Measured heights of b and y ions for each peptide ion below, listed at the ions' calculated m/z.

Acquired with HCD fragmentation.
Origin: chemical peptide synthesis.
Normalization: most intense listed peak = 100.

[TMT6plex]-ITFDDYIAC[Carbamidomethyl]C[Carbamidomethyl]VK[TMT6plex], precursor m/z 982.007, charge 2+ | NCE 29
343.254 ... 73 "b_1"
376.276 ... 68 "y_1"
444.302 ... 28 "b_2"
475.344 ... 20 "y_2"
591.370 ... 17 "b_3"
635.375 ... 20 "y_3"
706.397 ... 65 "b_4"
795.405 ... 30 "y_4"
821.424 ... 100 "b_5"
866.443 ... 66 "y_5"
979.527 ... 28 "y_6"
984.488 ... 41 "b_6"
1097.572 ... 41 "b_7"
1142.590 ... 61 "y_7"
1168.609 ... 27 "b_8"
1257.617 ... 45 "y_8"
1328.639 ... 7 "b_9"
1372.644 ... 17 "y_9"
1488.670 ... 5 "b_10"
1519.712 ... 15 "y_10"
1587.739 ... 15 "b_11"
1620.760 ... 36 "y_11"

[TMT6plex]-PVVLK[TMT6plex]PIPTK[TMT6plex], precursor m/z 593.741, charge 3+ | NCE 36
287.692 ... 3 "y_3²⁺"
376.276 ... 14 "y_1"
426.291 ... 15 "b_2"
477.323 ... 5 "y_2"
498.355 ... 82 "b_5²⁺"
525.360 ... 18 "b_3"
546.881 ... 7 "b_6²⁺"
571.389 ... 13 "y_6²⁺"
574.376 ... 100 "y_3"
603.423 ... 55 "b_7²⁺"
627.931 ... 12 "y_7²⁺"
638.444 ... 14 "b_4"
677.465 ... 13 "y_8²⁺"
687.460 ... 5 "y_4"
702.473 ... 3 "b_9²⁺"
727.000 ... 5 "y_9²⁺"
784.513 ... 58 "y_5"
995.702 ... 6 "b_5"
1141.771 ... 4 "y_6"
1205.839 ... 4 "b_7"
1254.855 ... 2 "y_7"

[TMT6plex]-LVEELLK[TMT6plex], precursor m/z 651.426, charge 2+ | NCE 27
343.254 ... 100 "b_1"
376.276 ... 77 "y_1"
442.323 ... 69 "b_2"
489.360 ... 37 "y_2"
571.365 ... 47 "b_3"
602.444 ... 60 "y_3"
700.408 ... 24 "b_4"
731.486 ... 46 "y_4"
813.492 ... 42 "b_5"
860.529 ... 59 "y_5"
926.576 ... 27 "b_6"
959.597 ... 77 "y_6"

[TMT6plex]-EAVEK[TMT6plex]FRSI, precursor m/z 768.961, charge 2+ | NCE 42
359.213 ... 100 "b_1"
375.235 ... 12 "y_3"
430.250 ... 75 "b_2"
440.284 ... 7 "y_5²⁺"
508.313 ... 15 "b_5²⁺"
522.303 ... 15 "y_4"
529.318 ... 45 "b_3"
581.847 ... 9 "b_6²⁺"
589.858 ... 21 "y_8²⁺"
658.361 ... 51 "b_4"
659.898 ... 23 "b_7²⁺"
703.414 ... 16 "b_8²⁺"
879.561 ... 33 "y_5"
1008.604 ... 23 "y_6"
1107.672 ... 15 "y_7"
1162.687 ... 15 "b_6"
1178.709 ... 55 "y_8"

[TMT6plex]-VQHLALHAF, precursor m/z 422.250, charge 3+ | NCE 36
166.086 ... 30 "y_1"
237.123 ... 8 "y_2"
297.682 ... 58 "b_3²⁺"
329.239 ... 39 "b_1"
354.224 ... 58 "b_4²⁺"
374.182 ... 14 "y_3"
389.742 ... 76 "b_5²⁺"
446.284 ... 7 "b_6²⁺"
457.297 ... 100 "b_2"
487.266 ... 2 "y_4"
558.303 ... 4 "y_5"
594.356 ... 82 "b_3"
671.388 ... 1 "y_6"
707.440 ... 19 "b_4"
778.477 ... 33 "b_5"
891.561 ... 13 "b_6"

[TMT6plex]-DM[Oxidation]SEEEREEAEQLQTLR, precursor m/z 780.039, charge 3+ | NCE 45
175.119 ... 100 "y_1"
288.203 ... 17 "y_2"
345.197 ... 43 "b_1"
389.251 ... 16 "y_3"
517.309 ... 17 "y_4"
579.265 ... 4 "b_3"
630.393 ... 19 "y_5"
686.863 ... 14 "y_11²⁺"
690.793 ... 3 "b_9²⁺"
708.307 ... 6 "b_4"
726.312 ... 7 "b_10²⁺"
751.384 ... 21 "y_12²⁺"
758.452 ... 29 "y_6"
790.833 ... 6 "b_11²⁺"
815.905 ... 9 "y_13²⁺"
837.350 ... 5 "b_5"
854.862 ... 3 "b_12²⁺"
880.427 ... 17 "y_14²⁺"
887.495 ... 23 "y_7"
923.943 ... 9 "y_15²⁺"
958.532 ... 40 "y_8"
1087.574 ... 24 "y_9"
1216.617 ... 26 "y_10"

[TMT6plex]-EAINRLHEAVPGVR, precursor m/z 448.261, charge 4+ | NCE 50
175.119 ... 78 "y_1"
214.634 ... 13 "y_4²⁺"
274.187 ... 8 "y_2"
331.209 ... 69 "y_3"
359.213 ... 50 "b_1"
407.243 ... 100 "b_5²⁺"
428.262 ... 92 "y_4"
430.250 ... 77 "b_2"
463.785 ... 11 "b_6²⁺"
527.330 ... 4 "y_5"
532.314 ... 17 "b_7²⁺"
543.334 ... 46 "b_3"
596.835 ... 4 "b_8²⁺"
598.367 ... 3 "y_6"
657.377 ... 27 "b_4"
727.410 ... 2 "y_7"
813.478 ... 3 "b_5"
926.562 ... 4 "b_6"

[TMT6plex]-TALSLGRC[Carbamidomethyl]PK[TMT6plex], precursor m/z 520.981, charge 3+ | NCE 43
237.168 ... 15 "y_2²⁺"
331.218 ... 54 "b_1"
376.276 ... 74 "y_1"
402.255 ... 41 "b_2"
464.793 ... 21 "b_7²⁺"
473.328 ... 100 "y_2"
480.287 ... 4 "y_6²⁺"
515.339 ... 73 "b_3"
523.803 ... 9 "y_7²⁺"
544.808 ... 3 "b_8²⁺"
580.345 ... 12 "y_8²⁺"
593.334 ... 9 "b_9²⁺"
602.371 ... 58 "b_4"
615.863 ... 13 "y_9²⁺"
633.359 ... 20 "y_3"
715.455 ... 11 "b_5"
772.477 ... 15 "b_6"

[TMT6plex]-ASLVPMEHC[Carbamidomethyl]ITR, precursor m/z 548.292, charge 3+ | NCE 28
175.119 ... 5 "y_1"
276.167 ... 3 "y_2"
301.207 ... 2 "b_1"
343.674 ... 23 "y_5²⁺"
388.239 ... 8 "b_2"
389.251 ... 7 "y_3"
408.195 ... 5 "y_6²⁺"
473.715 ... 3 "y_7²⁺"
501.323 ... 64 "b_3"
522.242 ... 100 "y_8²⁺"
549.281 ... 31 "y_4"
571.776 ... 4 "y_9²⁺"
600.392 ... 100 "b_4"
627.812 ... 4 "b_9²⁺"
628.318 ... 5 "y_10²⁺"
686.340 ... 24 "y_5"
815.383 ... 25 "y_6"
828.485 ... 6 "b_6"
946.423 ... 13 "y_7"
957.528 ... 11 "b_7"
1043.476 ... 33 "y_8"

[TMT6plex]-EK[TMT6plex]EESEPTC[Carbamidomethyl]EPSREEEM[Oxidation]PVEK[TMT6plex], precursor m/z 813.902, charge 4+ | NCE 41
351.223 ... 7 "y_4²⁺"
358.739 ... 8 "b_2²⁺"
359.213 ... 23 "b_1"
376.276 ... 74 "y_1"
423.260 ... 28 "b_3²⁺"
487.782 ... 57 "b_4²⁺"
505.318 ... 66 "y_2"
531.298 ... 39 "b_5²⁺"
595.819 ... 100 "b_6²⁺"
604.387 ... 20 "y_3"
644.345 ... 30 "b_7²⁺"
673.335 ... 9 "b_13³⁺"
694.869 ... 24 "b_8²⁺"
701.440 ... 83 "y_4"
716.349 ... 5 "b_14³⁺"
716.471 ... 5 "b_2"
759.363 ... 21 "b_15³⁺"
774.884 ... 15 "b_9²⁺"
788.398 ... 6 "y_11²⁺"
802.378 ... 27 "b_16³⁺"
839.406 ... 45 "b_10²⁺"
845.513 ... 8 "b_3"
851.389 ... 4 "b_17³⁺"
887.932 ... 3 "b_11²⁺"
931.448 ... 6 "b_12²⁺"
932.935 ... 3 "y_13²⁺"
974.556 ... 14 "b_4"
983.458 ... 4 "y_14²⁺"
1009.499 ... 4 "b_13²⁺"
1031.985 ... 3 "y_15²⁺"
1061.588 ... 9 "b_5"
1138.541 ... 6 "b_15²⁺"
1190.630 ... 30 "b_6"
1203.063 ... 19 "b_16²⁺"
1439.162 ... 13 "b_20²⁺"
1677.804 ... 4 "b_10"

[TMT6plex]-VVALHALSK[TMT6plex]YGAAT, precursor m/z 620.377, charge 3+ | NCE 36
120.066 ... 2 "y_1"
191.103 ... 2 "y_2"
329.239 ... 5 "b_1"
375.247 ... 100 "b_5²⁺"
410.766 ... 57 "b_6²⁺"
428.307 ... 8 "b_2"
467.308 ... 9 "b_7²⁺"
499.344 ... 41 "b_3"
510.824 ... 7 "b_8²⁺"
612.428 ... 95 "b_4"
624.351 ... 3 "y_10²⁺"
689.453 ... 2 "b_9²⁺"
749.487 ... 4 "b_5"
820.524 ... 2 "b_6"
839.482 ... 4 "y_6"
926.514 ... 14 "y_7"
1039.599 ... 10 "y_8"
1110.636 ... 9 "y_9"

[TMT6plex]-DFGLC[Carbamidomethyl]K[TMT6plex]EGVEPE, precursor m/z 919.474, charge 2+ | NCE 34
148.060 ... 14 "y_1"
245.113 ... 87 "y_2"
345.197 ... 100 "b_1"
374.156 ... 2 "y_3"
492.266 ... 19 "b_2"
549.287 ... 23 "b_3"
590.333 ... 14 "b_6²⁺"
654.855 ... 38 "b_7²⁺"
662.371 ... 20 "b_4"
683.365 ... 63 "b_8²⁺"
732.900 ... 46 "b_9²⁺"
797.421 ... 73 "b_10²⁺"
822.402 ... 9 "b_5"
845.947 ... 5 "b_11²⁺"
1016.546 ... 3 "y_7"
1176.577 ... 3 "y_8"
1179.660 ... 2 "b_6"
1289.661 ... 2 "y_9"
1308.702 ... 7 "b_7"
1346.682 ... 3 "y_10"
1365.724 ... 5 "b_8"
1464.792 ... 3 "b_9"
1493.751 ... 3 "y_11"
1593.835 ... 2 "b_10"